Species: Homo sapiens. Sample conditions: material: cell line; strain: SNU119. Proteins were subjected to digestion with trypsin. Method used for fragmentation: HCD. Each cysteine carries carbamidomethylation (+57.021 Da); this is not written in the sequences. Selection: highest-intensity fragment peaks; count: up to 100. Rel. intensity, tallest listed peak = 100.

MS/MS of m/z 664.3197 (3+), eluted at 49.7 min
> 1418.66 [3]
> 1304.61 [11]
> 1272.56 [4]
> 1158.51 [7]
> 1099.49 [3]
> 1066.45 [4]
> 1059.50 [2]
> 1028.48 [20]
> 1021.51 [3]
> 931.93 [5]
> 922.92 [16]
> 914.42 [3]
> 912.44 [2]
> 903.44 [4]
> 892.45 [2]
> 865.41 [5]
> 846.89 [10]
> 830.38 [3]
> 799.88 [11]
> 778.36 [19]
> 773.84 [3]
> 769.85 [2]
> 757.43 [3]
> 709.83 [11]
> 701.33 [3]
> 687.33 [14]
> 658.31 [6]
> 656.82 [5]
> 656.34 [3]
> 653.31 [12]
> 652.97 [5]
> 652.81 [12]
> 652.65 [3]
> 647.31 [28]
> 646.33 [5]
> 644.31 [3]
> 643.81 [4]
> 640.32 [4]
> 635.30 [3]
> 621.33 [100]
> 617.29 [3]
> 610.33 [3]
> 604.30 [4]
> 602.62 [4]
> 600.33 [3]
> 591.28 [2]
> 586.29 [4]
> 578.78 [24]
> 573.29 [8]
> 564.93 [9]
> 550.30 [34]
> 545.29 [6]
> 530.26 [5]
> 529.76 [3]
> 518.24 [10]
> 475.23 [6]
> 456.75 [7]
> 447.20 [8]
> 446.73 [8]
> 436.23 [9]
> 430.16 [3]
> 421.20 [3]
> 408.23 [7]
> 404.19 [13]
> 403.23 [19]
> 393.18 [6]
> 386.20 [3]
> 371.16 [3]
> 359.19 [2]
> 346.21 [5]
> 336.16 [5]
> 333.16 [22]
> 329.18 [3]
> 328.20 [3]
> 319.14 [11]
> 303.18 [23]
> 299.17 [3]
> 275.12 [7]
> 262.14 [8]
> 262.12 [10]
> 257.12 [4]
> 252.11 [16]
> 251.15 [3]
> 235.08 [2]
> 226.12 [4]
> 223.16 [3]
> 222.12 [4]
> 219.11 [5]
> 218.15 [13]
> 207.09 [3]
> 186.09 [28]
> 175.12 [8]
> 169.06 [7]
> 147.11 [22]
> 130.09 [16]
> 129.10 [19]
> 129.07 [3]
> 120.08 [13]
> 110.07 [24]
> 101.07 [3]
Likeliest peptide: GQLHHNPGEETRLEMDK (confidence 0.99)
Modifications: none; Formula: C82H131N27O29S; Theoretical neutral mass: 1989.9327 Da; Precursor mass error: +2.3 ppm; Matched intensity: 40%; Protein: Alkaline phosphatase, tissue-nonspecific isozyme (ALPL, P05186); Taxon: Homo sapiens; Order not fixed by the main ion series: G1-Q2, P7-G8, T11-R12, L13-E14
Peak assignments: y1+ at 147.11, y2+ at 262.14, y3+ at 393.18, y5+ at 635.30, y7+ at 892.45, y7++ at 446.73, y8+ at 1021.51, y11+ at 1304.61, y11++ at 652.81, y12+ at 1418.66, y12++ at 709.83, y13++ at 778.36, y14++ at 846.89, y14+++ at 564.93, y15++ at 903.44, y15+++ at 602.62, b2+ at 186.09, b3+ at 299.17, b4+ at 436.23, b5+ at 573.29, b6+ at 687.33, b8++ at 421.20, b10+ at 1099.49, b14++ at 799.88, b15++ at 865.41, b16++ at 922.92, y1-H2O+ at 129.10, y1-NH3+ at 130.09, y5-H2O+ at 617.29, y11-H2O++ at 643.81, y11-NH3++ at 644.31, y12-NH3++ at 701.33, y13-NH3++ at 769.85, b2-NH3+ at 169.06, a4+ at 408.23, a5+ at 545.29, p-H2O+++ at 658.31, immonium Q at 101.07, immonium H at 110.07, y11++ M+1 at 653.31